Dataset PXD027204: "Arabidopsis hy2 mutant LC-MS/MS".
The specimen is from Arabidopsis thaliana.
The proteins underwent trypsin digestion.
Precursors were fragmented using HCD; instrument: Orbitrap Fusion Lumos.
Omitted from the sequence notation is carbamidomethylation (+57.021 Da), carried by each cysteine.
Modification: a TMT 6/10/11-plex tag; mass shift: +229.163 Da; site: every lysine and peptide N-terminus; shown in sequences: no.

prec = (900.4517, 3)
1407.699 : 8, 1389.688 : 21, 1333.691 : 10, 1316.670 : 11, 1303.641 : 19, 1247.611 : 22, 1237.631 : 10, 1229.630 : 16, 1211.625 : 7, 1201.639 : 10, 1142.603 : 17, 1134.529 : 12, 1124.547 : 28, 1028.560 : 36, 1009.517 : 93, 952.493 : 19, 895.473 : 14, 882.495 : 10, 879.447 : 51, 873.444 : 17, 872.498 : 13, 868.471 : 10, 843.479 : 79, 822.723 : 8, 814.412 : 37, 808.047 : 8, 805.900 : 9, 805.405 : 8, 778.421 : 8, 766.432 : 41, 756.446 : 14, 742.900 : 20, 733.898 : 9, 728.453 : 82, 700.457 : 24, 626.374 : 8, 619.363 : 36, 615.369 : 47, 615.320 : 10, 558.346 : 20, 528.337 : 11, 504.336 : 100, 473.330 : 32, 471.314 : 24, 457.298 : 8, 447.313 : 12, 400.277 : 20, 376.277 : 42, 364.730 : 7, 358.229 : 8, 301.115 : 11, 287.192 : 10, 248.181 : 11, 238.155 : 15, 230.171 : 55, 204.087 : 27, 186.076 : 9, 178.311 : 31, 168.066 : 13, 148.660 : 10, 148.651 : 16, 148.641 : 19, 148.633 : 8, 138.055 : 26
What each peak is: {"y(1) +K": 376.28, "y(2) +A": 447.31, "y(3) +G": 504.34, "y(4) +D": 619.36, "y(5) +F": 766.43, "y(6) +E": 895.47, "y(7) +G": 952.49, "y(8) +G": 1009.52, "y(9) +D": 1124.55, "y(10) +I": 1237.63, "b(1) +G": 287.19, "b(2) +L": 400.28, "b(3) +A": 471.31, "b(4) +S": 558.35, "b(5) +G": 615.37, "b(6) +L": 728.45, "y(12)-CH4SO": 1407.70, "b(8)-NH3": 882.50, "b(11)-NH3": 1211.63, "a(6)": 700.46, "tag ion": 230.17}
Interpretation: GLASGLNGQNSSM[Oxidation]IDGGEFDGAK (prob. 0.99)
Molecular formula: C107[13C]8H185N29[15N]2O41S
Precursor error: +2.2 ppm
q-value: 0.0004
Observed mass: 2698.333 Da